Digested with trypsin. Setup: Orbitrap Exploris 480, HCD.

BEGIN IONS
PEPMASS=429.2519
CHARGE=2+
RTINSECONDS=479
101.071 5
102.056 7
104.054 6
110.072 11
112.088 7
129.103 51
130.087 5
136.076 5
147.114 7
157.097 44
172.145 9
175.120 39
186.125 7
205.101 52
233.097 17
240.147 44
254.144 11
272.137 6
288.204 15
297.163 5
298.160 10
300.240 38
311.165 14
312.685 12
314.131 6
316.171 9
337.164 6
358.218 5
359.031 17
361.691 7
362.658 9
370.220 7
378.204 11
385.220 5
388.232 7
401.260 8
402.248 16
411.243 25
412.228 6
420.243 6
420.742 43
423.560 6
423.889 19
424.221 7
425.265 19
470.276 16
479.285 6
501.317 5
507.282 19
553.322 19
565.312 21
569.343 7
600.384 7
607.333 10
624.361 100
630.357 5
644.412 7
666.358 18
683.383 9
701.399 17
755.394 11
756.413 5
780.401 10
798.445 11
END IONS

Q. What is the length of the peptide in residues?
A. Number of residues: 7.

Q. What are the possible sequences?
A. RALEVNR
Certainty: very strong, 99%

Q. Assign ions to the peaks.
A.
* 102.056 = E immonium
* 112.088 = R-NH3 immonium
* 175.120 = y(1)
* 272.137 = y(2)-NH3
* 388.232 = y(3)
* 420.243 = parent-H2O(2+)
* 420.742 = parent-NH3(2+)
* 470.276 = b(4)
* 569.343 = b(5)
* 630.357 = y(5)
* 666.358 = b(6)-NH3
* 683.383 = b(6)
* 701.399 = y(6)
Probable co-eluting peptide: VRGGHNTYNIR [z=3] - y(2) 288.204, b(4) 370.220, y(3) 402.248, b(5) 507.282, y(4) 565.312, y(6) 780.401